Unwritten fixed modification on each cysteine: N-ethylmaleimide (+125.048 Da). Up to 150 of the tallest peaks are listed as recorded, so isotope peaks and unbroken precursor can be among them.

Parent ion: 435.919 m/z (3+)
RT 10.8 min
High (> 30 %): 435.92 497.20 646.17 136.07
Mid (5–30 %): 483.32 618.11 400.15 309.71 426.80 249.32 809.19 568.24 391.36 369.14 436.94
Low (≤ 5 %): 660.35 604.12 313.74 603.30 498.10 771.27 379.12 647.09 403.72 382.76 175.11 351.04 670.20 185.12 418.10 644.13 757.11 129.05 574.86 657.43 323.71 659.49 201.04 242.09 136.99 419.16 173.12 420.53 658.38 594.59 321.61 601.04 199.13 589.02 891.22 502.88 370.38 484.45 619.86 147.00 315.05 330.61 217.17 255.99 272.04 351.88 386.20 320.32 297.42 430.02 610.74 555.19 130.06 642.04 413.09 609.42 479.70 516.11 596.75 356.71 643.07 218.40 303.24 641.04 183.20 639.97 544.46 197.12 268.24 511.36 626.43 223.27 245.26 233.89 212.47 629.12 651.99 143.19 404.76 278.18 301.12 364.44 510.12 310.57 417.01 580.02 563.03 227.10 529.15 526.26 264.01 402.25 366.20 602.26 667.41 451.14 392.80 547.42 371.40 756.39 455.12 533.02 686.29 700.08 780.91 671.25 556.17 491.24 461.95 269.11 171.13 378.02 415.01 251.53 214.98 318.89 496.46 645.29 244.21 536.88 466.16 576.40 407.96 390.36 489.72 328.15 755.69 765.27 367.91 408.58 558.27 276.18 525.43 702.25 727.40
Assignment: VRINYYPPRK
How sure: secure
Formula: C61H96N18O14
Bond coverage: 8 of 9
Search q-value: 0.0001
Order not shown by the fragments: P8-R9
Peak assignments: 497.20 (y4) | 646.17 (b5) | 136.07 (Y immonium) | 483.32 (b4) | 400.15 (y3) | 249.32 (y4^2) | 809.19 (b6) | 369.14 (b3) | 660.35 (y5) | 604.12 (y9^2) | 498.10 (y4 iso1) | 647.09 (b5 iso1) | 484.45 (b4 iso1) | 147.00 (y1) | 255.99 (b2)

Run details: The protease used was trypsin. Instrument and fragmentation method: Orbitrap Fusion Lumos, HCD. Fragment masses are of low resolution, good to about 0.5 m/z.